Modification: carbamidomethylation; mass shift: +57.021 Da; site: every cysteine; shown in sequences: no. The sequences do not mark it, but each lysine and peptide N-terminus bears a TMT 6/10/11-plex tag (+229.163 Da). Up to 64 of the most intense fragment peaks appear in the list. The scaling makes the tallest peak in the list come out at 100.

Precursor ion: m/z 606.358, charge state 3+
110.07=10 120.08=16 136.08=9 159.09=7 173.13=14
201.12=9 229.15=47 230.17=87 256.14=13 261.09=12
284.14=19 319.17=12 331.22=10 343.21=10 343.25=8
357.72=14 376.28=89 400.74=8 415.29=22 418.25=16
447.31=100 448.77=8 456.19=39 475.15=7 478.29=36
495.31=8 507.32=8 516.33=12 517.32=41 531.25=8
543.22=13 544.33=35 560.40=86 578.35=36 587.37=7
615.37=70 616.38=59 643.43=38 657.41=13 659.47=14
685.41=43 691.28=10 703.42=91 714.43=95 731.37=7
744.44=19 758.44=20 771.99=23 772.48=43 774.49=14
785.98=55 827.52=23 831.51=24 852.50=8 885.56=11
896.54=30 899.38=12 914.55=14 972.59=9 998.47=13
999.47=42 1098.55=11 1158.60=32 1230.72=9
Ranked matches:
- STVVSPWGDVLAK 99%
Formula: C78[13C]8H139N17[15N]2O23
Calculated mass: 1816.0500 Da
Intensity explained: 43%
Species: Felis catus
Measured neutral mass: 1816.052 Da
Peptide ends: one end was not made by the enzyme
Order not fixed by the main ion series: S1-T2, P6-W7
Peaks accounted for: 159.09 (immonium W) | 230.17 (tag ion) | 376.28 (y1) | 418.25 (b2) | 447.31 (y2) | 456.19 (int(PWGD)) | 517.32 (b3) | 560.40 (y3) | 616.38 (b4) | 659.47 (y4) | 685.41 (b5-H2O) | 703.42 (b5) | 774.49 (y5) | 831.51 (y6) | 1158.60 (b9)

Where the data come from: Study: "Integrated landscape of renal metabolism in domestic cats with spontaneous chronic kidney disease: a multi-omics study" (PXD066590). The specimen is from Felis catus. Conditions of this sample: material: kidney cortex. Digest: trypsin. For these measurements the instrument was Orbitrap Fusion Lumos.